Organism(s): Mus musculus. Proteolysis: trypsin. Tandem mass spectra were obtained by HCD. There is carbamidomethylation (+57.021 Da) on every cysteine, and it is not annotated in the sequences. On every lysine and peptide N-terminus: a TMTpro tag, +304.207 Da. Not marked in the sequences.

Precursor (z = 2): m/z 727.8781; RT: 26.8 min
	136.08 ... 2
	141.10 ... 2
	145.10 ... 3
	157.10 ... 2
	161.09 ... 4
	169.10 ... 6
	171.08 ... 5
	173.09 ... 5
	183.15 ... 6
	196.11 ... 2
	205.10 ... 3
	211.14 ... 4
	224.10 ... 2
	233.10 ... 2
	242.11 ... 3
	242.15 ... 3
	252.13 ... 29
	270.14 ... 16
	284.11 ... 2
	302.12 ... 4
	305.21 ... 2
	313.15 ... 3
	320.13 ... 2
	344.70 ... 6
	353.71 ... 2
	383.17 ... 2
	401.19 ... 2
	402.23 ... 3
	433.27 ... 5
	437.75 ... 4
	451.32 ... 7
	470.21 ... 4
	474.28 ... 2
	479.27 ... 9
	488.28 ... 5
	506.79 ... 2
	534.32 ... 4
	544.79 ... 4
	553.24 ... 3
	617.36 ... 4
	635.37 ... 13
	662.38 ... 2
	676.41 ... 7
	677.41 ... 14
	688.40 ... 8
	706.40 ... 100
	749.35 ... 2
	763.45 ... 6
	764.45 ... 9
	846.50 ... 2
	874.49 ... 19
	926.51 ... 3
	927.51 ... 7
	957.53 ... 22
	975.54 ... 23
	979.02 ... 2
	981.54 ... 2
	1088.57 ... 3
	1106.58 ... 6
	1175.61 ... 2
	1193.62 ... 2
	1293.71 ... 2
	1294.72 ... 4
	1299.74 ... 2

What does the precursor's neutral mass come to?
1453.742 Da [(m/z − 1.00728) × 2].

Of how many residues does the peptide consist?
Residues: 12.

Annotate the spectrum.
161.09 (y2 +AA), 749.35 (y8), 433.27 (b1 +Q), 534.32 (b2 +T), 635.37 (b3 +T), 706.40 (b4 +A), 874.49 (b6 +PA), 975.54 (b7 +T), 1106.58 (b8 +M), 1193.62 (b9 +S), 617.36 (b3-H2O), 688.40 (b4-H2O), 957.53 (b7-H2O), 1088.57 (b8-H2O), 1175.61 (b9-H2O), 846.50 (a6), 141.10 (internal AP-CO), 145.10 (internal TA-CO), 169.10 (internal AP), 173.09 (internal TA), 205.10 (internal TM-CO), 233.10 (internal TM), 252.13 (internal TAP-H2O), 270.14 (internal TAP), 302.12 (internal TMS-H2O), 320.13 (internal TMS), 401.19 (internal PATM), 305.21 (cleaved tag)

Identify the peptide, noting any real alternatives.
QTTAPATMSTAA
Match probability: 99%